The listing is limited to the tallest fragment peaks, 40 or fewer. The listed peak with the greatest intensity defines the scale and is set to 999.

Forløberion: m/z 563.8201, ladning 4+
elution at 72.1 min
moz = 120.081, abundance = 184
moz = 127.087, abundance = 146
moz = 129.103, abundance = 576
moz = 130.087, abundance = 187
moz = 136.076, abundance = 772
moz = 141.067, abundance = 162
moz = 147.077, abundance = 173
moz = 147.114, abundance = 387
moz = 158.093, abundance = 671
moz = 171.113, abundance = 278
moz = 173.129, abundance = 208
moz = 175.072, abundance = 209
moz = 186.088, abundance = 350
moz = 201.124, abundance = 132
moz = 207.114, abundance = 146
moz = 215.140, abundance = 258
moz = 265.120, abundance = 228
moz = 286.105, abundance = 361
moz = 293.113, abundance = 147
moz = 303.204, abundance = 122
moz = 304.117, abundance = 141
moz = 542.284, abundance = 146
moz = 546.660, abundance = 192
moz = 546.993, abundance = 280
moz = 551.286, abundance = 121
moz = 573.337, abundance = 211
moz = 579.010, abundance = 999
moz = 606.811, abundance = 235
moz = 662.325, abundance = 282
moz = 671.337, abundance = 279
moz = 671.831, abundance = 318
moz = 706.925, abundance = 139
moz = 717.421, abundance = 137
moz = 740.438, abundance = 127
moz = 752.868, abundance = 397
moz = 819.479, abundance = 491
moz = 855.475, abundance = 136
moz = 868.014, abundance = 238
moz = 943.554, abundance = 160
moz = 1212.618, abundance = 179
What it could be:
1. SSEITPPQIDIKGLNLKDGVK | 90%
Monoisotopic mass: 2251.2424 Da
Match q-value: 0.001
Protein match: Neuroblast differentiation-associated protein AHNAK (AHNAK, A0ABM5F573)
Protein positions: 361-381
Protein's organism: Pogona vitticeps
Order not fixed by the main ion series: I4-T5, P7-Q8, I9-K12, G13-D18, G19-V20
Fragment ions:
moz = 120.081, abundance = 184, ion = none
moz = 127.087, abundance = 146, ion = none
moz = 129.103, abundance = 576, ion = y1-18
moz = 130.087, abundance = 187, ion = y1-17
moz = 136.076, abundance = 772, ion = none
moz = 141.067, abundance = 162, ion = none
moz = 147.077, abundance = 173, ion = a2
moz = 147.114, abundance = 387, ion = y1
moz = 158.093, abundance = 671, ion = none
moz = 171.113, abundance = 278, ion = none
moz = 173.129, abundance = 208, ion = none
moz = 175.072, abundance = 209, ion = b2
moz = 186.088, abundance = 350, ion = none
moz = 201.124, abundance = 132, ion = none
moz = 207.114, abundance = 146, ion = none
moz = 215.140, abundance = 258, ion = none
moz = 265.120, abundance = 228, ion = none
moz = 286.105, abundance = 361, ion = b3-18
moz = 293.113, abundance = 147, ion = none
moz = 303.204, abundance = 122, ion = y3
moz = 304.117, abundance = 141, ion = b3
moz = 542.284, abundance = 146, ion = none
moz = 546.660, abundance = 192, ion = y15^3+
moz = 546.993, abundance = 280, ion = y15^3+ isotope
moz = 551.286, abundance = 121, ion = int. PPQID
moz = 573.337, abundance = 211, ion = none
moz = 579.010, abundance = 999, ion = y16^3+
moz = 606.811, abundance = 235, ion = none
moz = 662.325, abundance = 282, ion = none
moz = 671.337, abundance = 279, ion = none
moz = 671.831, abundance = 318, ion = none
moz = 706.925, abundance = 139, ion = y13^2+
moz = 717.421, abundance = 137, ion = none
moz = 740.438, abundance = 127, ion = none
moz = 752.868, abundance = 397, ion = none
moz = 819.479, abundance = 491, ion = y15^2+
moz = 855.475, abundance = 136, ion = none
moz = 868.014, abundance = 238, ion = y16^2+
moz = 943.554, abundance = 160, ion = y9
moz = 1212.618, abundance = 179, ion = none

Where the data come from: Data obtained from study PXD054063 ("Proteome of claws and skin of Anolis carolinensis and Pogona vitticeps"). The study covers Anolis carolinensis and Pogona vitticeps. Sample details: material: back skin. The digestion used trypsin. The mass spectrometer used was Orbitrap Exploris 480, with HCD as the fragmentation method.